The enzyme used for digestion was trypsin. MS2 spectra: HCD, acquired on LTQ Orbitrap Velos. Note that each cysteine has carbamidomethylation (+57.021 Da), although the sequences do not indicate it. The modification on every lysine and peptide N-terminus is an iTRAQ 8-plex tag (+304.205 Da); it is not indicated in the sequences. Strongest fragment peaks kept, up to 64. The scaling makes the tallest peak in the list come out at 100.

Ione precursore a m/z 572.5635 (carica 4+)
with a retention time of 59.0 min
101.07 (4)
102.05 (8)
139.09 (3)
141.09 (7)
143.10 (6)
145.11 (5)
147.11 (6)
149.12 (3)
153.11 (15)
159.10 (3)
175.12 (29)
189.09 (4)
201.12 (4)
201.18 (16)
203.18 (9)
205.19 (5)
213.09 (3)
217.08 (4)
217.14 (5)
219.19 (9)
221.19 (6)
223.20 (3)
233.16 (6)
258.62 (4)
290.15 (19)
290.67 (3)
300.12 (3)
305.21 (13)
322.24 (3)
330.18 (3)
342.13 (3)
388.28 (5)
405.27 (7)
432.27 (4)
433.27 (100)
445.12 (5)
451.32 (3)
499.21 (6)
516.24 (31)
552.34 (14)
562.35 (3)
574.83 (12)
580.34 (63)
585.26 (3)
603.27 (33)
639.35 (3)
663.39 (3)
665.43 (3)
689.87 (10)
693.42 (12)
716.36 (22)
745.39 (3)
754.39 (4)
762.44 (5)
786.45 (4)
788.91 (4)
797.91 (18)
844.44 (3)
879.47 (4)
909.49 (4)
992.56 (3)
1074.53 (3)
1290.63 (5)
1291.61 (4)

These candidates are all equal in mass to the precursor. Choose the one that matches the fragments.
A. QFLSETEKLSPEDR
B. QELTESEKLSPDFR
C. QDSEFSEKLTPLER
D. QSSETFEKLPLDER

A, i.e. QFLSETEKLSPEDR. Totals of matched b and y ions: 16 for A, 2 for B, 4 for C and 3 for D.

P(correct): 99%
Peak annotations:
| m/z | ion |
|---|---|
| 175.12 | y1 |
| 290.15 | y2 |
| 516.24 | y4 |
| 258.62 | y4²⁺ |
| 603.27 | y5 |
| 716.36 | y6 |
| 574.83 | y7²⁺ |
| 639.35 | y8²⁺ |
| 689.87 | y9²⁺ |
| 754.39 | y10²⁺ |
| 797.91 | y11²⁺ |
| 433.27 | b1 |
| 580.34 | b2 |
| 693.42 | b3 |
| 909.49 | b5 |
| 786.45 | b8²⁺ |
| 499.21 | y4-NH3 |
| 585.26 | y5-H2O |
| 745.39 | y10-H2O²⁺ |
| 788.91 | y11-H2O²⁺ |
| 762.44 | b4-H2O |
| 405.27 | a1 |
| 552.34 | a2 |
| 665.43 | a3 |
| 189.09 | int SE-CO |
| 201.12 | int LS |
| 217.08 | int SE |
| 342.13 | int PED |
| 562.35 | int EK |
| 663.39 | int TEK |
| 101.07 | imm. Q |
| 102.05 | imm. E |
| 305.21 | whole tag |